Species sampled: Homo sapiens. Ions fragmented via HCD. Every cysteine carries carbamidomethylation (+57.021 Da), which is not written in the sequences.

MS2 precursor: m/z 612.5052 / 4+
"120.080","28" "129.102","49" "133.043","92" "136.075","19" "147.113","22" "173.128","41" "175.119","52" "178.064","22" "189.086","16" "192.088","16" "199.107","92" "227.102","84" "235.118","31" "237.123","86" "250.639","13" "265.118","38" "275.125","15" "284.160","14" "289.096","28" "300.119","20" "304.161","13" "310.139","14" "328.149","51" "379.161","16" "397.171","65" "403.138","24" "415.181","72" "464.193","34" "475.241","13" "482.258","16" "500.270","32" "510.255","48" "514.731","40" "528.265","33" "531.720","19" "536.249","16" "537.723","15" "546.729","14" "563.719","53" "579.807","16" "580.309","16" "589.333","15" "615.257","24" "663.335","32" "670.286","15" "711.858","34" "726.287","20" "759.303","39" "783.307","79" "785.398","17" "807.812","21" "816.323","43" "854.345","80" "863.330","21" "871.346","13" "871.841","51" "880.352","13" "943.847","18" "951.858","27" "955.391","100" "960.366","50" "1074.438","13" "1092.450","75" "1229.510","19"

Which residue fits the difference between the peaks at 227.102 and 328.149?
Spacing 101.047 -> threonine (T), residue mass 101.048.

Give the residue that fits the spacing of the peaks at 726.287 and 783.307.
The difference is 57.020, which corresponds to glycine (G), residue mass 57.021.

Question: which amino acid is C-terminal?
The residue is arginine (R).

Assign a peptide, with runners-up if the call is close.
PETSICQNCQHHTAGDFCER (99%)

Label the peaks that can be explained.
175.12 [y1 +R]; 304.16 [y2 +E]; 464.19 [y3 +C]; 726.29 [y5 +DF]; 783.31 [y6 +G]; 854.35 [y7 +A]; 955.39 [y8 +T]; 1092.45 [y9 +H]; 546.73 [y9++]; 1229.51 [y10 +H]; 615.26 [y10++]; 759.30 [y12++ +CQ]; 816.32 [y13++ +N]; 880.35 [y14++ +Q]; 960.37 [y15++ +C]; 227.10 [b2 +PE]; 328.15 [b3 +T]; 415.18 [b4 +S]; 528.27 [b5 +I]; 1074.44 [y9-H2O]; 537.72 [y9-H2O++]; 807.81 [y13-NH3++]; 871.35 [y14-H2O++]; 871.84 [y14-NH3++]; 951.86 [y15-NH3++]; 310.14 [b3-H2O]; 397.17 [b4-H2O]; 510.26 [b5-H2O]; 670.29 [b6-H2O]; 199.11 [a2]; 500.27 [a5]; 189.09 [TS internal]; 275.13 [HH internal]; 289.10 [CQ internal]; 403.14 [CQN internal]; 120.08 [imm F]; 133.04 [imm C(cam)]

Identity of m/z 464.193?
m/z 464.193 is y3: the last 3 residues (CER), charge 1+.

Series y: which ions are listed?
y1, y2, y3, y5, y6, y7, y8, y9, y10, y12, y13, y14 and y15.

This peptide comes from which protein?
Laminin subunit alpha-2 (LAMA2, P24043), residues 1431 to 1450.